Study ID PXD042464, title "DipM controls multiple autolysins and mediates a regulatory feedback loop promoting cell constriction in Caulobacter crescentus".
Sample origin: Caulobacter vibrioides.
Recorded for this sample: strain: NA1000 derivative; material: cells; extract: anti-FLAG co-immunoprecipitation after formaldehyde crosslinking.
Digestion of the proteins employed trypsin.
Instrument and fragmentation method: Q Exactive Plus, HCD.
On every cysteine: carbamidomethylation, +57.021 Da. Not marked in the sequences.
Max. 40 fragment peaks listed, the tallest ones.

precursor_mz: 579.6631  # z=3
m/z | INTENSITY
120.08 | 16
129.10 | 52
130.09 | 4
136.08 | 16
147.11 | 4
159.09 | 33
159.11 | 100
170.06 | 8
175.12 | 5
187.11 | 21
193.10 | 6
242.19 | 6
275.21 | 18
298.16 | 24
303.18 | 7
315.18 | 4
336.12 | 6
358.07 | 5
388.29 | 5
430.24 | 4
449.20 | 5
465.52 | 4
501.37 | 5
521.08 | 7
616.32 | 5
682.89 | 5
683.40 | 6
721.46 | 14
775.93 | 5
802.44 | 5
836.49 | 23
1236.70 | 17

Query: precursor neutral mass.
1735.967 Da. Working: subtract the proton mass 1.00728 from the m/z, then multiply by 3.

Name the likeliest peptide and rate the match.
SVWKGPFVDGYLLKK - confident

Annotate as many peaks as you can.
a2 159.11, y1-H2O 129.10, immonium W 159.09, y7 836.49, b2 187.11, y2 275.21, y11 1236.70, immonium Y 136.08, immonium F 120.08, y6 721.46, int DGY 336.12, int LK 242.19, y12^2+ M+1 683.40, y12^2+ 682.89, y3 388.29, int DGYL 449.20, y13^2+ 775.93, y4 501.37, int KGPF 430.24, int WK 315.18, y1 147.11, y1-NH3 130.09

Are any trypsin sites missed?
Missed cleavage count: 2; located after K4 and K14.

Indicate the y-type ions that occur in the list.
y1, y2, y3, y4, y6, y7, y11, y12 and y13.